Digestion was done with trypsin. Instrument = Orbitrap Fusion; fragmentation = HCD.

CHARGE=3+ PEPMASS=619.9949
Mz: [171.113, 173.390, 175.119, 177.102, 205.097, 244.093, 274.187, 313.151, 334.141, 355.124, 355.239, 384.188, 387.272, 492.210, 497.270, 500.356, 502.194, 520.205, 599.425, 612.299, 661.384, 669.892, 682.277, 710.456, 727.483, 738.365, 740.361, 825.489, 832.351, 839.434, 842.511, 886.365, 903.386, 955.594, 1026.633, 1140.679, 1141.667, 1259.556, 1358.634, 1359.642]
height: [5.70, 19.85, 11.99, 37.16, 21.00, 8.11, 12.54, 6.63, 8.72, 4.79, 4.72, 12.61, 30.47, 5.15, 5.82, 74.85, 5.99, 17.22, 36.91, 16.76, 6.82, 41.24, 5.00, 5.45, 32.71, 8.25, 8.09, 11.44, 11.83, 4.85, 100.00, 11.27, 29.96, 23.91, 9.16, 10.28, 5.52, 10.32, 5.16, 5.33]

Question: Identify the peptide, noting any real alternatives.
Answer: GFEGEPTNAIDQVILVR
Confidence: almost certain

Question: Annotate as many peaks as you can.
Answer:
175.12	y(1) +R
274.19	y(2) +V
387.27	y(3) +L
500.36	y(4) +I
599.43	y(5) +V
727.48	y(6) +Q
842.51	y(7) +D
955.59	y(8) +I
1026.63	y(9) +A
1140.68	y(10) +N
669.89	y(12)++ +PT
205.10	b(2) +GF
334.14	b(3) +E
520.21	b(5) +GE
832.35	b(8) +PTN
903.39	b(9) +A
1259.56	b(12) +IDQ
1358.63	b(13) +V
710.46	y(6)-NH3
825.49	y(7)-NH3
661.38	y(12)-NH3++
502.19	b(5)-H2O
886.37	b(9)-NH3
177.10	a(2)
492.21	a(5)
244.09	DQ internal
313.15	PTN internal
384.19	PTNA internal
497.27	PTNAI internal
612.30	PTNAID internal
1359.64	b(13) isotope

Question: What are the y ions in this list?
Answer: y1, y2, y3, y4, y5, y6, y7, y8, y9, y10 and y12.

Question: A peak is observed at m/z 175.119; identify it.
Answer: What appears at m/z 175.119 is y(1), namely the last residue (R), charge 1+.

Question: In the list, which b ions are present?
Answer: b2, b3, b5, b8, b9, b12 and b13.